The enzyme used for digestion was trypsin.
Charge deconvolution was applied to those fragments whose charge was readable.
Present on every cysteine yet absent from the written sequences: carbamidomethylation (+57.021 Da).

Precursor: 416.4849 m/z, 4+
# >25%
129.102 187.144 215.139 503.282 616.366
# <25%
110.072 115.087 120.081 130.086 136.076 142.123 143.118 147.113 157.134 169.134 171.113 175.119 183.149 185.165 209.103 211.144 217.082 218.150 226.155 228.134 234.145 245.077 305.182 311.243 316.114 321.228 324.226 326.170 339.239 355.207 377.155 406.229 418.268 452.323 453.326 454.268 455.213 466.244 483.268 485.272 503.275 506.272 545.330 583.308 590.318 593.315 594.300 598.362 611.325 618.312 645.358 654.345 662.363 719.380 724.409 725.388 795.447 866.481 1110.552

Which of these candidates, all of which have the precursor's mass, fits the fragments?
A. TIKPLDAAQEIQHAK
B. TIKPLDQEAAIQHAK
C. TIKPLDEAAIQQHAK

C, which is TIKPLDEAAIQQHAK. The number of matched b and y ions is 8 for A, 7 for B and 11 for C.

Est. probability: 99%
Peak identities: 147.113 -> y(1); 218.150 -> y(2); 355.207 -> y(3); 483.268 -> y(4); 611.325 -> y(5); 724.409 -> y(6); 795.447 -> y(7); 866.481 -> y(8); 1110.552 -> y(10); 215.139 -> b(2); 506.272 -> b(14)^3+; 129.102 -> y(1)-H2O; 130.086 -> y(1)-NH3; 466.244 -> y(4)-NH3; 594.300 -> y(5)-NH3; 187.144 -> a(2); 183.149 -> int PL-CO; 209.103 -> int HA; 211.144 -> int PL; 217.082 -> int DE-CO; 226.155 -> int KP; 245.077 -> int DE; 316.114 -> int DEA; 326.170 -> int PLD; 339.239 -> int IKP; 452.323 -> int IKPL; 454.268 -> int KPLD; 455.213 -> int PLDE; 110.072 -> imm(H)